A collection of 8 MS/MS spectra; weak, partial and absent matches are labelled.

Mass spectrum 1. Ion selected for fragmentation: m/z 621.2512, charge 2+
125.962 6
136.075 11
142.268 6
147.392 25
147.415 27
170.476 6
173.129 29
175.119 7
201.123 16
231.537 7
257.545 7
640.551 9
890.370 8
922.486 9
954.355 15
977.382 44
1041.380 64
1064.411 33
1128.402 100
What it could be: no reliable match
Measured neutral mass: 1240.488 Da

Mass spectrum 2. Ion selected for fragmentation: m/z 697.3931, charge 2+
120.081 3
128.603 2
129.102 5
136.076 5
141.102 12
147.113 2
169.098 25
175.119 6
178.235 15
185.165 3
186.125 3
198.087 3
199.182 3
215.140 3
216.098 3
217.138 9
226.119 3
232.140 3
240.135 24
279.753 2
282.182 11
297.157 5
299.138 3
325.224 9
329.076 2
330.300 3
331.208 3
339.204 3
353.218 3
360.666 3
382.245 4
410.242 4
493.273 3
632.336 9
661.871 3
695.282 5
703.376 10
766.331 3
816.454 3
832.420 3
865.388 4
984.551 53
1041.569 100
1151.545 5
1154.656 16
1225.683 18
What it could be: unassigned
Measured neutral mass: 1392.772 Da

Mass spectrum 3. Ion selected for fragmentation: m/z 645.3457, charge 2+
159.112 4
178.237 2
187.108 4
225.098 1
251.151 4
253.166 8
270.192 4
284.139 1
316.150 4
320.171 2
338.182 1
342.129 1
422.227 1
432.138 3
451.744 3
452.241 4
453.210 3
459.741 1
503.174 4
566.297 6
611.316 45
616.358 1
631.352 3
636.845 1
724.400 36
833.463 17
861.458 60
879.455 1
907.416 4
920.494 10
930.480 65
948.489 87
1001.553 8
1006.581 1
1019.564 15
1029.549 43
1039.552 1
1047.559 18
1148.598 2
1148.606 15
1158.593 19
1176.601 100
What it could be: no peptide assigned
Measured neutral mass: 1288.677 Da

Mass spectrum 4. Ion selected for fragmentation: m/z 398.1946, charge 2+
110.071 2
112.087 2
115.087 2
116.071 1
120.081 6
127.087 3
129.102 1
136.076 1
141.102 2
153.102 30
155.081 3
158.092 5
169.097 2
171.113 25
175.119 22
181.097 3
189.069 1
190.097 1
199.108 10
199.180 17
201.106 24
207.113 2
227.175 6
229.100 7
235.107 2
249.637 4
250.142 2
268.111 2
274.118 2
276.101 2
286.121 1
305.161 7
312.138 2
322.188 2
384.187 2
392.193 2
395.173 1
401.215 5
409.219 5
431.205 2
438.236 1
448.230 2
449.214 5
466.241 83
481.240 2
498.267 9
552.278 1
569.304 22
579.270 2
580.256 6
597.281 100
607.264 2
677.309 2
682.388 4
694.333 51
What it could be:
* TPMGSFR, high, 98%
Mods: none | Theoretical neutral mass: 794.3745 Da | Precursor error: +0.2 ppm | Measured neutral mass: 794.375 Da
Fragment assignments:
175.119	y1
322.188	y2
409.219	y3
466.241	y4
597.281	y5
694.333	y6
199.108	b2
158.092	y1-NH3
305.161	y2-NH3
392.193	y3-NH3
448.230	y4-H2O
449.214	y4-NH3
579.270	y5-H2O
580.256	y5-NH3
677.309	y6-NH3
181.097	b2-H2O
312.138	b3-H2O
171.113	a2
189.069	int(MG)
201.106	int(PM-CO)
207.113	int(SF-CO)
229.100	int(PM)
235.107	int(SF)
276.101	int(MGS)
286.121	int(PMG)
112.087	immonium R-NH3
120.081	immonium F

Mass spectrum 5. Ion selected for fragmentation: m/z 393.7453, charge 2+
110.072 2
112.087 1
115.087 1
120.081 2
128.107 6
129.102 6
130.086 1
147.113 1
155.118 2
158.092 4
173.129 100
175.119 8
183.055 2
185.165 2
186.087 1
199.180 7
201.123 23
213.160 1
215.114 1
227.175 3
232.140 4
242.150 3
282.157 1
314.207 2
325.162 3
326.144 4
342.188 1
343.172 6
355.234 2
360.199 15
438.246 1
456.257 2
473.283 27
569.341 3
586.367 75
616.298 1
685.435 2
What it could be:
* TVLLQGR, fairly high, 95%
Mods: none | Theoretical neutral mass: 785.4759 Da | Precursor error: +0.1 ppm | Measured neutral mass: 785.476 Da
Fragment assignments:
175.119	y1
232.140	y2
360.199	y3
473.283	y4
586.367	y5
685.435	y6
201.123	b2
314.207	b3
158.092	y1-NH3
215.114	y2-NH3
342.188	y3-H2O
343.172	y3-NH3
456.257	y4-NH3
569.341	y5-NH3
173.129	a2
185.165	int(VL-CO)
186.087	int(QG)
199.180	int(LL-CO)
213.160	int(VL)
227.175	int(LL)
242.150	int(LQ)
355.234	int(LLQ)
112.087	immonium R-NH3

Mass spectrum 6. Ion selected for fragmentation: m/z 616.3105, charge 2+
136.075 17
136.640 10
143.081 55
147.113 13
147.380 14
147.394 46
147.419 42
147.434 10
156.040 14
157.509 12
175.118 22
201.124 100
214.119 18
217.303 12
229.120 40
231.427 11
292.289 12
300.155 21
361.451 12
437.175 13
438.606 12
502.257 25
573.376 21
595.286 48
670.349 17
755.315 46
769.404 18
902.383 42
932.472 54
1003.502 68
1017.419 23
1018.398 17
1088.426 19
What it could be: unidentified
Measured neutral mass: 1230.606 Da

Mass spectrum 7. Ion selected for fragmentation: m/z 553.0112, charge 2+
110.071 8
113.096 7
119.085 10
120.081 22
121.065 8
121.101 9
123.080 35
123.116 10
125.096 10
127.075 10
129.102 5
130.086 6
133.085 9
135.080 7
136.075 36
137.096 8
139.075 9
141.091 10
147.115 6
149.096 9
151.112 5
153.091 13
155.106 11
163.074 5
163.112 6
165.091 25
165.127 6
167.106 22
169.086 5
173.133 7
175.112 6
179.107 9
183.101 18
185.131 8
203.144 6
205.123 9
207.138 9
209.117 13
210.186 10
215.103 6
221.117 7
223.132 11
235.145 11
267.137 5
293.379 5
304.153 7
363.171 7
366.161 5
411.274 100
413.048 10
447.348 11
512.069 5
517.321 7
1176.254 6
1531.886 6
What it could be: not identified
Measured neutral mass: 1104.008 Da

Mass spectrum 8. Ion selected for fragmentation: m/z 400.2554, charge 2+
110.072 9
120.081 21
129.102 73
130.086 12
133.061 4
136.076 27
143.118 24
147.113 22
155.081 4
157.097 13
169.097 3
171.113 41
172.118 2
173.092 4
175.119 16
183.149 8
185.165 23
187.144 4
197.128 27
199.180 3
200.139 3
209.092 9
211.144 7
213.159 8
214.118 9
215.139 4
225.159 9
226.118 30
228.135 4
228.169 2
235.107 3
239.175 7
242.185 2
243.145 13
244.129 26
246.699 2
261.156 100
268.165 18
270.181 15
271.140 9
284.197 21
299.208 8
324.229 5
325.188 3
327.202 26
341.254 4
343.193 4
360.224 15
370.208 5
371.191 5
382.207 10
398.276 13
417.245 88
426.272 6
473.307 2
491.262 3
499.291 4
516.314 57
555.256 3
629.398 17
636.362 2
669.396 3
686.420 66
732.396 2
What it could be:
* LGLVGVNK, high, 98%
Mods: none | Theoretical neutral mass: 798.4963 Da | Precursor error: -0.1 ppm | Measured neutral mass: 798.496 Da
Fragment assignments:
147.113	y1
261.156	y2
360.224	y3
417.245	y4
516.314	y5
629.398	y6
686.420	y7
171.113	b2
284.197	b3
129.102	y1-H2O
130.086	y1-NH3
243.145	y2-H2O
244.129	y2-NH3
499.291	y5-NH3
669.396	y7-NH3
143.118	a2
157.097	int(VG)
185.165	int(LV-CO)
213.159	int(LV)
214.118	int(VN)
270.181	int(GLV)
271.140	int(GVN)
327.202	int(GLVG)
370.208	int(VGVN)
172.118	b2 13C

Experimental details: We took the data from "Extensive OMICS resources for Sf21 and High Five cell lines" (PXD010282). Species in the dataset: Spodoptera frugiperda and Trichoplusia ni. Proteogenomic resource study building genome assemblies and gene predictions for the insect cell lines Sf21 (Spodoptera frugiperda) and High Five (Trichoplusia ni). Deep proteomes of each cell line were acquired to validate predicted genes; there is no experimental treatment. Protein digestion was performed with trypsin. These are deconvoluted peaks, so an ion of higher charge, the precursor included, can appear at its 1+ m/z.